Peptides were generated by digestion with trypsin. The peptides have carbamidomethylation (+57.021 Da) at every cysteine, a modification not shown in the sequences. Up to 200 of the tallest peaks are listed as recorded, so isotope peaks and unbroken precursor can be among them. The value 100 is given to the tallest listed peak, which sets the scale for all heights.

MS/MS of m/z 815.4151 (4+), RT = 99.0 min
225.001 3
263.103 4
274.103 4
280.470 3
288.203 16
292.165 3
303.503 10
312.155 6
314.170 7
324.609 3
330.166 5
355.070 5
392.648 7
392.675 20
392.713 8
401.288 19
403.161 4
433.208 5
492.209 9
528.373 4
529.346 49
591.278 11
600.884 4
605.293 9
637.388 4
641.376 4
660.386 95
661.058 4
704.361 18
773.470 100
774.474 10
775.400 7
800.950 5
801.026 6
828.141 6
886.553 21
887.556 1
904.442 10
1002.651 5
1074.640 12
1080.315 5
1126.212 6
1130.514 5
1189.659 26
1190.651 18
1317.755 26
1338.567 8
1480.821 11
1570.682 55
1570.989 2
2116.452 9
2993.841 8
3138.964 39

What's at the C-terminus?
R, arginine.

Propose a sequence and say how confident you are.
  VAFDSAIAELDTLSEESYKDSTIIMQLLR, 99%

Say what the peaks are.
773.470 y6
660.386 y5
529.346 y4
1317.755 y11
1189.659 y10
886.553 y7
401.288 y3
704.361 b7
288.203 y2
1074.640 y9
591.278 b6
1480.821 y12
774.474 y6 13C
904.442 b9
775.400 b8
314.170 internal IAE
312.155 internal LDT-H2O
330.166 internal LDT
433.208 b4
263.103 internal FD
274.103 internal DSA
292.165 internal YK
887.556 y7 13C

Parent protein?
14-3-3 epsilon 2 (Q95W36), residues 197 to 225.

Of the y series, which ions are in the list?
y2, y3, y4, y5, y6, y7, y9, y10, y11 and y12.

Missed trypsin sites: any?
1, located after K19.